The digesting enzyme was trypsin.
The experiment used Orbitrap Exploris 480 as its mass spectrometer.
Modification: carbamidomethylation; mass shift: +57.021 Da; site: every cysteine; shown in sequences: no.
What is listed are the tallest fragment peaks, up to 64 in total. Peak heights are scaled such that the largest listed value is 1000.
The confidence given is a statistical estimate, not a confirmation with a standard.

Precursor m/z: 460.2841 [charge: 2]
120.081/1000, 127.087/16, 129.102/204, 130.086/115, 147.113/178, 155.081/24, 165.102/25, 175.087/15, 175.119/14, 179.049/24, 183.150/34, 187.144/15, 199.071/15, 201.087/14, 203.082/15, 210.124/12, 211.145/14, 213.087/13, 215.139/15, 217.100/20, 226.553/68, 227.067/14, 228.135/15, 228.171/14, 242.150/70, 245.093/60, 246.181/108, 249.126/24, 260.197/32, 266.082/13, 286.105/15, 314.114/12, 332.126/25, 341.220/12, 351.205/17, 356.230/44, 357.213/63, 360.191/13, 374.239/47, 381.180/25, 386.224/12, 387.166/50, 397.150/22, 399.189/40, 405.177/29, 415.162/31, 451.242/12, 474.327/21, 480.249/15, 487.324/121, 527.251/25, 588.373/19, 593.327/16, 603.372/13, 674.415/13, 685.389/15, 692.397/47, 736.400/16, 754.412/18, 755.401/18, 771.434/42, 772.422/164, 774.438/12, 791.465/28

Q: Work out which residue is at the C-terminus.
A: K (lysine).

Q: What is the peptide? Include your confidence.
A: KVVLEGFK (very strong)

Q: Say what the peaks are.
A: 147.113: y_1, 351.205: y_3, 480.249: y_4, 593.327: y_5, 692.397: y_6, 791.465: y_7, 228.171: b_2, 129.102: y_1-18, 130.086: y_1-17, 774.438: y_7-17, 211.145: b_2-17, 120.081: imm. F

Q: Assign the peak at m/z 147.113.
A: It is y_1 at m/z 147.113: the last residue (K), charge 1+.

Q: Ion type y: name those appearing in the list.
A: y1, y3, y4, y5, y6 and y7.

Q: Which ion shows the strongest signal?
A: The peak at m/z 120.081 belongs to imm. F, i.e. the immonium ion of phenylalanine.